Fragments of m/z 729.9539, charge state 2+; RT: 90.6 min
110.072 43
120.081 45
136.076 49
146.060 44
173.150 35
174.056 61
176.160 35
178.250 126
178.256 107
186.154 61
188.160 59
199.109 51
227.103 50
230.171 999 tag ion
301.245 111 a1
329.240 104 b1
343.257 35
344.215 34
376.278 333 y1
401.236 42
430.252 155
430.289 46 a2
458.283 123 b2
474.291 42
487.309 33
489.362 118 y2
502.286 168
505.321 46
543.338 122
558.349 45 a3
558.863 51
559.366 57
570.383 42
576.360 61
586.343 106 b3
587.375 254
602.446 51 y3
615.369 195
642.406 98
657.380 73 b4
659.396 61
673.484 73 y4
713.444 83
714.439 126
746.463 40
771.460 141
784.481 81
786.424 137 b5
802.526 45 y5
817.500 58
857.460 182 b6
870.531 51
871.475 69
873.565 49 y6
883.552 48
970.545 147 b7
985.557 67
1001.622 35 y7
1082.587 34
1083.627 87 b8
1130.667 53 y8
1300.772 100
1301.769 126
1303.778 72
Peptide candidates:
#1 [+229.1629]-VEQAEALLK[+229.1629], very high
Modifications: a TMT 6/10/11-plex tag on the N-terminus and a TMT 6/10/11-plex tag on K9; Calculated mass: 1457.8859 Da; Matched intensity: 46%; Precursor neutral mass: 1457.893 Da

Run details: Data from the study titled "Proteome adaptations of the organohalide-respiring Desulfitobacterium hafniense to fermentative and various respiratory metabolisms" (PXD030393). Sample source (organism): Desulfitobacterium hafniense DCB-2. Experimental condition: strain: DCB-2; material: cells; extract: OFF-Gel peptide fraction; fraction: 02. Protein cleavage by trypsin. The measurements used Orbitrap Fusion Lumos as the mass spectrometer and HCD for fragmentation.